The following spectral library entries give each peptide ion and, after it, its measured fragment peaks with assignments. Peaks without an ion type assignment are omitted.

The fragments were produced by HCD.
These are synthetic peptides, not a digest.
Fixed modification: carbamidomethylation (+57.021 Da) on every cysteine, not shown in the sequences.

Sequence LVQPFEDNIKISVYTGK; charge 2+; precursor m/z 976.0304
101.071 16 immonium Q
129.102 6 y1-H2O
147.113 4 y1
185.165 18 a2
204.134 8 y2
213.159 14 b2
228.134 3 VQ internal
245.129 3 PF internal
305.182 14 y3
341.218 23 b3
374.171 4 PFE internal
468.245 13 y4
489.198 5 PFED internal
567.313 3 y5
603.240 3 PFEDN internal
654.343 14 y6
683.861 3 y12 2+
757.399 6 y13 2+
767.435 9 y7
797.416 6 y14-NH3 2+
805.924 100 y14 2+
860.948 35 y15-H2O 2+
861.442 72 y15-NH3 2+
869.960 10 y15 2+
895.524 12 y8
919.479 8 y16 2+
967.023 8 precursor-H2O 2+
1008.618 3 y9
1056.541 3 b9
1122.654 8 y10
1237.690 9 y11
1297.732 3 b11
1366.715 7 y12
1513.792 4 y13
1592.815 3 y14-H2O
1610.841 60 y14
Confidence in the match: 99%

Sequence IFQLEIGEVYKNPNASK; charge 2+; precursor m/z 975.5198
101.071 20 immonium Q
120.081 23 immonium F
129.102 17 y1-H2O
147.113 6 y1
212.103 9 NP internal
214.155 12 QL-CO internal
225.123 6 LE-H2O internal
233.165 37 a2
234.145 15 y2
242.150 16 QL internal
243.133 17 LE internal
261.160 39 b2
276.134 44 FQ internal
283.140 10 PNA internal
286.140 12 GEV internal
292.165 12 YK internal
300.155 8 EIG internal
305.182 14 y3
353.183 7 QLE-H2O internal
356.218 14 LEI internal
371.192 25 QLE internal
389.218 100 b3
397.181 7 NPNA internal
419.226 10 y4
498.267 6 y5-H2O
499.250 7 y5-NH3
502.303 18 b4
516.278 86 y5
518.261 22 FQLE internal
612.313 7 y6-H2O
613.293 11 y6-NH3
614.319 6 b5-NH3
630.320 52 y6
660.353 6 y12 2+
758.419 22 y7
836.936 8 y15-NH3 2+
921.479 30 y8
1020.547 17 y9
1149.590 10 y10
1189.593 7 y11-NH3
1206.611 55 y11
1319.696 24 y12
1448.741 17 y13
1561.832 10 y14
Confidence in the match: 99%

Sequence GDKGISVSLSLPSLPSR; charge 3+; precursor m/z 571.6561
143.117 2 GI-CO internal
157.097 3 PS-CO internal
158.092 2 y1-NH3
159.113 3 SV-CO internal
167.082 5 PS-H2O internal
171.112 2 GI internal
173.128 10 IS-CO internal
175.119 10 y1
183.113 2 IS-H2O internal
183.149 4 LP-CO internal
185.092 8 PS internal
187.107 2 SV internal
201.123 6 IS internal
211.143 2 LP internal
245.125 2 y2-NH3
258.145 2 GIS internal
270.145 7 SLS-H2O internal
280.165 4 y5 2+
283.141 2 b3-H2O
288.155 2 SLS internal
298.175 2 SLP internal
328.690 15 y6 2+
342.177 17 y3-NH3
358.172 3 b4
359.203 18 y3
443.259 4 a5
455.263 2 y4-NH3
471.255 6 b5
472.288 8 y4
540.276 3 b6-H2O
558.286 6 b6
559.320 24 y5
569.310 2 b12-NH3 2+
638.362 6 y6-H2O
639.348 7 b7-H2O
656.372 100 y6
726.379 5 b8-H2O
744.386 6 b8
769.459 4 y7
856.489 7 y8
926.489 5 b10-H2O
944.508 2 b10
Confidence in the match: 99%

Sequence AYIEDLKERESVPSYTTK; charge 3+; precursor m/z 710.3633
129.102 28 y1-H2O
130.087 12 y1-NH3
136.076 100 immonium Y
147.113 19 y1
185.092 8 PS internal
207.113 83 a2
215.139 23 IE-CO internal
230.150 7 y2-H2O
235.108 43 b2
237.123 6 YT-CO internal
243.134 9 IE internal
247.107 7 YT-H2O internal
248.160 23 y2
265.117 7 YT internal
330.145 5 PSY-H2O internal
348.156 5 PSY internal
349.207 16 y3
358.160 11 IED internal
512.274 6 y4
599.300 7 y5
678.349 5 y6-H2O
696.356 34 y6
769.418 13 y13 2+
826.925 10 y14 2+
827.431 13 y14 2+ iso1
891.450 24 y15 2+
947.993 12 y16 2+
Confidence in the match: 99%

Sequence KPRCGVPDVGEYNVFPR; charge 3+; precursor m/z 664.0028
120.081 65 immonium F
133.043 15 immonium C(cam)
136.076 84 immonium Y
158.093 14 y1-NH3
175.119 72 y1
185.091 30 PD-CO internal
213.087 76 PD internal
226.155 13 b2
255.145 41 y2-NH3
272.172 54 y2
278.113 22 YN internal
312.157 15 VPD internal
349.691 24 b6 2+
377.181 15 YNV internal
402.211 20 y3-NH3
419.241 37 y3
455.731 30 b8 2+
518.308 31 y4
542.287 32 b4
570.281 25 PRCGV internal
615.319 13 y5-NH3
632.354 55 y5
670.381 95 a6
681.352 14 b6-NH3
698.380 65 b6
910.455 62 b8
924.456 25 y7
931.463 22 y16 2+
981.478 100 y8
1080.545 37 y9
1195.574 31 b11
1292.619 13 y11
Confidence in the match: 99%

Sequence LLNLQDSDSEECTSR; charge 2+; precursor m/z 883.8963
158.092 4 y1-NH3
175.119 19 y1
199.180 91 a2
200.139 56 LN-CO internal
227.175 85 b2
228.134 50 LN internal
242.150 9 LQ internal
244.094 7 QD internal
245.124 5 y2-NH3
262.151 14 y2
313.223 3 a3
323.208 4 b3-H2O
324.191 5 b3-NH3
341.218 100 b3
346.125 3 SEE internal
346.172 4 y3-NH3
356.193 11 NLQ internal
357.174 4 LQD internal
363.199 14 y3
426.307 8 a4
454.302 9 b4
469.275 3 LNLQ internal
506.206 8 y4-NH3
523.229 36 y4
634.261 4 y5-H2O
648.244 8 y11-H2O 2+
652.272 34 y5
781.314 13 y6
850.338 6 y7-H2O
868.346 80 y7
966.347 3 y8-NH3
983.373 22 y8
1052.397 6 y9-H2O
1070.406 69 y9
1167.421 9 y10-H2O
1185.432 75 y10
1295.485 13 y11-H2O
1296.467 33 y11-NH3
1313.491 38 y11
1426.576 18 y12
1523.590 5 y13-NH3
1540.620 12 y13
Confidence in the match: 99%